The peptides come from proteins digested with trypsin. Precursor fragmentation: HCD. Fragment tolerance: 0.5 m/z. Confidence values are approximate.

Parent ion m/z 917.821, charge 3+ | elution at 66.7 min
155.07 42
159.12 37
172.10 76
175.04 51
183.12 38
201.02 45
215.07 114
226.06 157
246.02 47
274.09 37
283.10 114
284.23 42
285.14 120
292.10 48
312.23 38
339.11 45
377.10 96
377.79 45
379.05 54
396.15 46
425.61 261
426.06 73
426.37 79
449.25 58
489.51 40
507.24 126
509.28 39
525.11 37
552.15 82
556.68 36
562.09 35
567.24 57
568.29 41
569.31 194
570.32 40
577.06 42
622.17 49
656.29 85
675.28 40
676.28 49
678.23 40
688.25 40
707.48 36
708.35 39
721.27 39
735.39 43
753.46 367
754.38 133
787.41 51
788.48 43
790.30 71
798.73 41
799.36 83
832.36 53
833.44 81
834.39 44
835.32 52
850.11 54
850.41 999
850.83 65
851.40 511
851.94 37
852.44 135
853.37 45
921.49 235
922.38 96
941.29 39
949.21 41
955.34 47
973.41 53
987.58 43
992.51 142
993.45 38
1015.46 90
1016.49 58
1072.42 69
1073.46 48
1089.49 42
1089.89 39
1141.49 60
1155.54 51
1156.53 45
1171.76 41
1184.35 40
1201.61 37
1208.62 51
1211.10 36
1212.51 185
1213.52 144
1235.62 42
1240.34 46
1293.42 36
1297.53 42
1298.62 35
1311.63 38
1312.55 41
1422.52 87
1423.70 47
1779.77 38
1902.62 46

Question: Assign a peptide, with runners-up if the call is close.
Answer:
1) ELGPQPLTHPLQEVGYAAPPSPPLSR	98%

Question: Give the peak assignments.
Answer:
175.04 y1
569.31 y5
285.14 y5 2+
753.46 y7
377.10 y7 2+
850.41 y8
425.61 y8 2+
921.49 y9
992.51 y10
1155.54 y11
1212.51 y12
973.41 b9
799.36 b15 2+
833.44 y8-NH3
226.06 b2-NH3
283.10 b3-NH3
507.24 b5-H2O
215.07 a2
570.32 y5 M+1
754.38 y7 M+1
834.39 y8-NH3 M+1
922.38 y9 M+1
993.45 y10 M+1
1156.53 y11 M+1
1213.52 y12 M+1

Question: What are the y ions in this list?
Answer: y1, y5, y7, y8, y9, y10, y11 and y12.

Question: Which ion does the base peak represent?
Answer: m/z 850.41 is assigned as y8, that is, the last 8 residues (PPSPPLSR), charge 1+.

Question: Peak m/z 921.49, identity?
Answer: The peak at m/z 921.49 is the ion y9, which here means the last 9 residues (APPSPPLSR), charge 1+.

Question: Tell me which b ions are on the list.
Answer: b9 and b15.